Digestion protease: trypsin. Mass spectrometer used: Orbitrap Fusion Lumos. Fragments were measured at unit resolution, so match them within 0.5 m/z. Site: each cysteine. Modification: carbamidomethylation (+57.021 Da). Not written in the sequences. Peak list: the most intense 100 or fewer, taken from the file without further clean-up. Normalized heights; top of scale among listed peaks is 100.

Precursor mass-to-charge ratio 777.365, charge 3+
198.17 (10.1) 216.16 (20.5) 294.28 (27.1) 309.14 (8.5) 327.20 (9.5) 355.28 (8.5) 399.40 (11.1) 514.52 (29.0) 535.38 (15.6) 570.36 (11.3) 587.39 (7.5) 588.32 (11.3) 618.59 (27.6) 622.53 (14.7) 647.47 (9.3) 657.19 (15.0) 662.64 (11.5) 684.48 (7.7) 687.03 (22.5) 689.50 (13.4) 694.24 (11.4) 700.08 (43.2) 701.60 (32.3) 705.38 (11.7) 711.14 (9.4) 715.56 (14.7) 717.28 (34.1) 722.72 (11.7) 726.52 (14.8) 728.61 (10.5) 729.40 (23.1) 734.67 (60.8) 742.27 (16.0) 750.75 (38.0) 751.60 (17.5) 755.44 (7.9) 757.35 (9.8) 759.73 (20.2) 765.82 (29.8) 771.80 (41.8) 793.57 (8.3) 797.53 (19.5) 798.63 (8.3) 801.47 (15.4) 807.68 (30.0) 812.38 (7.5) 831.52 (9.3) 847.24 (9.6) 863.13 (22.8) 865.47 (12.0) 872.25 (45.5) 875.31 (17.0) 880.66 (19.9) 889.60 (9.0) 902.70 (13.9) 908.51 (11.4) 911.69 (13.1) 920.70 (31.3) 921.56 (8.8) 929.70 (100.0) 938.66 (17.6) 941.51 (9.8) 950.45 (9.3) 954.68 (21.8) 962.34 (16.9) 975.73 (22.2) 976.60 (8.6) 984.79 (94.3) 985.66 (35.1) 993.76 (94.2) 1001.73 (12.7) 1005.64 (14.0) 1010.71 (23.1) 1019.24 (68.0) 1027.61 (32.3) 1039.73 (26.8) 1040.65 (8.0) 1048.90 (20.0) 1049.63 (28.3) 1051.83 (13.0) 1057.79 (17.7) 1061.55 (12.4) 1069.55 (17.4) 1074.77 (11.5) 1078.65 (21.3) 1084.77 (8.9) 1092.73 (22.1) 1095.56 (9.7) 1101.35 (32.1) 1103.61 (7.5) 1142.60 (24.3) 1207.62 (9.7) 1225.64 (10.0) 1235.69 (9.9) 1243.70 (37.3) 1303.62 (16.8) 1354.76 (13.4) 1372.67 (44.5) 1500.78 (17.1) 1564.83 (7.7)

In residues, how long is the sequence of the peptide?
19 residues long.

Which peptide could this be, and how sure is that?
[Acetyl]-SSQQDELKETDTEARFEFK
Chance of being right: 99%

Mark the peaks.
y_2 294.28; b_3-H2O 327.20; y_6²⁺ 399.40; y_8²⁺ 514.52; b_9-H2O²⁺ 535.38; y_4 570.36; b_5 588.32; y_10²⁺ 622.53; y_11²⁺ 687.03; b_6 717.28; y_5 726.52; y_18³⁺ 734.67; y_12²⁺ 750.75; precursor-H2O³⁺ 771.80; y_6 797.53; y_6 isotope 798.63; y_13²⁺ 807.68; b_7-H2O 812.38; y_14²⁺ 872.25; y_7-H2O 908.51; y_15²⁺ 929.70; b_8-NH3 941.51; b_16²⁺ 954.68; y_16²⁺ 993.76; b_17²⁺ 1019.24; y_8 1027.61; y_17²⁺ 1057.79; b_9-H2O 1069.55; b_18²⁺ 1092.73; y_18²⁺ 1101.35; y_9 1142.60; y_10 1243.70; b_11 1303.62; y_11 1372.67; y_12 1500.78

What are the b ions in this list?
b5, b6, b11, b16, b17 and b18.

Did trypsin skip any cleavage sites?
2, on the C-terminal side of K8 and R15.